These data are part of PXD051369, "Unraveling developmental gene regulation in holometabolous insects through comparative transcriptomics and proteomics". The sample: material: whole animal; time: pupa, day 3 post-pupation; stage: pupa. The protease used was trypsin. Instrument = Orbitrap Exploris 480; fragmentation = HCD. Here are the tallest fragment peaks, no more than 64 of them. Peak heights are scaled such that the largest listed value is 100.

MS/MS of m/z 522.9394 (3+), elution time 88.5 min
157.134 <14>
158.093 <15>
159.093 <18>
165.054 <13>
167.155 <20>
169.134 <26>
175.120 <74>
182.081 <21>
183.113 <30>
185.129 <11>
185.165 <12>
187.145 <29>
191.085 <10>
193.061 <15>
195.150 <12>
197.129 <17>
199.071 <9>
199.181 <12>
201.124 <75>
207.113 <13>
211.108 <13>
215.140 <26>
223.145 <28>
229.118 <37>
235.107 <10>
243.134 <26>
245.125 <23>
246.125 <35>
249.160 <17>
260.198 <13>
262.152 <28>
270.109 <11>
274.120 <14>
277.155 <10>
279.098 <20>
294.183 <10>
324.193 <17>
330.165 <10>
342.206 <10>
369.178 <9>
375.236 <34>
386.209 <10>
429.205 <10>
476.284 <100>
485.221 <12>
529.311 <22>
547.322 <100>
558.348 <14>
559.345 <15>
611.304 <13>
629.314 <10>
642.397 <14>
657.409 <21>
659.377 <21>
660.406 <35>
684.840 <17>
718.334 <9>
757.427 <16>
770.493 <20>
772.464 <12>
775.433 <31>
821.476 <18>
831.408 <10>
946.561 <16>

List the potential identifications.
EVIESAYDLATISR - confident, 99%

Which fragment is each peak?
157.13 int. LA-CO; 158.09 y1-NH3; 175.12 y1; 185.13 int. LA; 187.15 int. TI-CO; 197.13 int. TI-H2O; 201.12 a2; 207.11 int. AY-CO; 211.11 b2-H2O; 215.14 int. TI; 229.12 b2; 235.11 int. AY; 243.13 int. IE; 245.13 y2-NH3; 262.15 y2; 279.10 int. YD; 324.19 b3-H2O; 330.17 int. IES; 342.21 b3; 375.24 y3; 476.28 y4; 529.31 y5-H2O; 547.32 y5; 611.30 b6-H2O; 629.31 b6; 642.40 y6-H2O; 660.41 y6; 757.43 y7-H2O; 775.43 y7